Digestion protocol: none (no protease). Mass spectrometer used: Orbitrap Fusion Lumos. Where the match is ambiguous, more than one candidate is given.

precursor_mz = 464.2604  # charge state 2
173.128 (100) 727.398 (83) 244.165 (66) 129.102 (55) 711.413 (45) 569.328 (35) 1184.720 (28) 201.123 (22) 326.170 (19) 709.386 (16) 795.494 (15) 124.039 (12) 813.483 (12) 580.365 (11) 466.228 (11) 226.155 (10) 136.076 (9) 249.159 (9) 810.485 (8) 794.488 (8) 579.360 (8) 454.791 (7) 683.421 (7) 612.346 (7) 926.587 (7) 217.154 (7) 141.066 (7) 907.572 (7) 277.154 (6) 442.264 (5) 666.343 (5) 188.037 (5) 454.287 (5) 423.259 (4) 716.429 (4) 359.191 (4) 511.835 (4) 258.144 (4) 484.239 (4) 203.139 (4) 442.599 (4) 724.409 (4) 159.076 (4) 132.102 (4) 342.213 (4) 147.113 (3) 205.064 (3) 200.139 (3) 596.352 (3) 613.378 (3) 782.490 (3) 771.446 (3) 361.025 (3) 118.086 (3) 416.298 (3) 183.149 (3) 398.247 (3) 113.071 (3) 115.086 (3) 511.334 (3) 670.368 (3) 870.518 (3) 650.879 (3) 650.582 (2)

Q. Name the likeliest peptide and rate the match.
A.
1) SIGTPLDPK [0.99]

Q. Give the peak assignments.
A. [(173.128, "a2"), (727.398, "y7"), (244.165, "y2"), (129.102, "y1-H2O"), (569.328, "b6"), (201.123, "b2"), (326.170, "PLD internal"), (709.386, "y7-H2O"), (226.155, "y2-H2O"), (141.066, "GT-H2O internal"), (666.343, "b7-H2O"), (359.191, "b4"), (258.144, "b3"), (159.076, "GT internal"), (147.113, "y1")]
Probably co-isolated: GM(ox)YLISKYIRK, 3+, precursor 463.26. Ions: b2 205.064, y3 416.298, y4 579.360, y6 794.488, y7 907.572